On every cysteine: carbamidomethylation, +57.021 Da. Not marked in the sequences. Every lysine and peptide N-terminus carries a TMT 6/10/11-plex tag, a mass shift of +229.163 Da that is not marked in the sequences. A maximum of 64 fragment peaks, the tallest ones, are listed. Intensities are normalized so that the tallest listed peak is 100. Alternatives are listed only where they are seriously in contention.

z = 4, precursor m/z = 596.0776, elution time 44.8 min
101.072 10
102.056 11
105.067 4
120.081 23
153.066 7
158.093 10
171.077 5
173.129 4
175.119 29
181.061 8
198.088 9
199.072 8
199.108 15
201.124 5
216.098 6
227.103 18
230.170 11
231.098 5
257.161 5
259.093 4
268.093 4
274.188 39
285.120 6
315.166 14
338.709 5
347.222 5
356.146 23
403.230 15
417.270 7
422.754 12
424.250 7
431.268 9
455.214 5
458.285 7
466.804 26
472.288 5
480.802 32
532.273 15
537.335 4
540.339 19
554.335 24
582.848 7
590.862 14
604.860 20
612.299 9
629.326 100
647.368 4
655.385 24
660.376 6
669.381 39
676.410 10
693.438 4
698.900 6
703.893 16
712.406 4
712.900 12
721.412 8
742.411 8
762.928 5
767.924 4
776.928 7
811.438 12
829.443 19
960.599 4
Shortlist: {"GHLRPAVFTESQSLPEEVR": "99%"}
Modifications: only the fixed ones | Formula: C102[13C]4H170N29[15N]O32 | Error: +4.7 ppm | Intensity explained: 79% | Bond coverage: 16 of 18 | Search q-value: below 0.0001 | Protein: Microtubule-associated protein (Map4, A0A0G2JFH2) | Location: 890-908 | Taxon: Mus musculus | Measured neutral mass: 2380.281 Da | Residues the ladder does not order: G1-H2, P5-A6
Ions assigned: 175.119 y1; 274.188 y2; 403.230 y3; 532.273 y4; 629.326 y5; 315.166 y5(2+); 742.411 y6; 829.443 y7; 424.250 b2; 537.335 b3; 693.438 b4; 347.222 b4(2+); 431.268 b6(2+); 960.599 b7; 480.802 b7(2+); 554.335 b8(2+); 604.860 b9(2+); 669.381 b10(2+); 712.900 b11(2+); 776.928 b12(2+); 158.093 y1-NH3; 257.161 y2-NH3; 612.299 y5-NH3; 811.438 y7-H2O; 676.410 b4-NH3; 338.709 b4-NH3(2+); 422.754 b6-NH3(2+); 472.288 b7-NH3(2+); 660.376 b10-H2O(2+); 703.893 b11-H2O(2+); 767.924 b12-H2O(2+); 173.129 int(SL-CO); 198.088 int(SQ-H2O); 199.108 int(PE-CO); 201.124 int(SL); 216.098 int(SQ); 227.103 int(PE); 231.098 int(TE); 259.093 int(EE); 356.146 int(PEE); 455.214 int(PEEV); 101.072 immonium Q; 102.056 immonium E; 120.081 immonium F; 230.170 whole tag

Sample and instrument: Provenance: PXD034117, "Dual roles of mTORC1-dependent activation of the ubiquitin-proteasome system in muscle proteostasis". Organism(s): Mus musculus. Conditions of this sample: material: skeletal muscle. Digestion of the proteins employed trypsin. The mass spectrometer used for acquisition was Q Exactive HF.